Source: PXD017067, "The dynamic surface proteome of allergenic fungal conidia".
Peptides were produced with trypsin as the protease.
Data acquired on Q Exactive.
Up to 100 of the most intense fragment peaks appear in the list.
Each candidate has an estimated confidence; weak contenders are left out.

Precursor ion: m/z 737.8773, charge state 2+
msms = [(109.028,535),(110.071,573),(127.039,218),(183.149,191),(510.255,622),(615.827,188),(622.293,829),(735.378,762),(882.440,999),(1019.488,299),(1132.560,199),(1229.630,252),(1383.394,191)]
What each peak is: 622.293 -> y6, 735.378 -> y7 +L, 882.440 -> y8 +F, 1019.488 -> y9 +H, 510.255 -> y9(2+), 1229.630 -> y11 +PI, 110.071 -> imm. H
Candidate peptides:
1) SASPIHFLGMTASR	0.90
Error: +0.1 ppm; Intensity explained: 74%; Backbone bonds with an ion: 5 of 13; Protein: IgE-binding protein (AFUA_6G00430, Q4W8Z7); Position in protein: 37-50